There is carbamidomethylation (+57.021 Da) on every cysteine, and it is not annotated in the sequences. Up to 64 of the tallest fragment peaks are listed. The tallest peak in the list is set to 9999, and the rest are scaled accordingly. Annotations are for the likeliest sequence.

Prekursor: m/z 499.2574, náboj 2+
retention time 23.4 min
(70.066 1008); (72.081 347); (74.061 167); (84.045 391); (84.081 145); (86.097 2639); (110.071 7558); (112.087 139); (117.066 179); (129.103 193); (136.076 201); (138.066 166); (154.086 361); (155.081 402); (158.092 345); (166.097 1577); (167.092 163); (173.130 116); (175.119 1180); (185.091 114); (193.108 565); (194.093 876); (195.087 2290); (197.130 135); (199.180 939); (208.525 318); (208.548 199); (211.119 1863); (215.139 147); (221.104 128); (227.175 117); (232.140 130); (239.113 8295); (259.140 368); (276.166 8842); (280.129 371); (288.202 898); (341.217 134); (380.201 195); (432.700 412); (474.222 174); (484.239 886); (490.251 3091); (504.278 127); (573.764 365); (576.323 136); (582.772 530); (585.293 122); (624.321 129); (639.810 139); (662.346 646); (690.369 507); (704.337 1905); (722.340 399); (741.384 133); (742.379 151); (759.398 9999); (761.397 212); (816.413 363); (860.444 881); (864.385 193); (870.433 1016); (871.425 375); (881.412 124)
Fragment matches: 175.119 y1, 276.166 y2, 504.278 y4, 662.346 y6, 759.398 y7, 380.201 y7++, 860.444 y8, 239.113 b2, 722.340 b7, 158.092 y1-NH3, 259.140 y2-NH3, 741.384 y7-H2O, 742.379 y7-NH3, 221.104 b2-H2O, 704.337 b7-H2O, 211.119 a2, 490.251 parent-H2O++, 185.091 PS internal, 484.239 PSALD internal, 70.066 imm P, 74.061 imm T, 86.097 imm L/I, 110.071 imm H, 112.087 imm R-NH3
Match: HTPSALDTR
Posterior probability: 99%
Calculated monoisotopic mass: 996.4989 Da
Cleavages seen: 6 of 8
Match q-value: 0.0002
Organism: Amycolatopsis mediterranei

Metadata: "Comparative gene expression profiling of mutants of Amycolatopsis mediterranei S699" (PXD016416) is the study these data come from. Sample: Amycolatopsis mediterranei S699. Proteins were digested with trypsin. Tandem mass spectra were obtained on Q Exactive.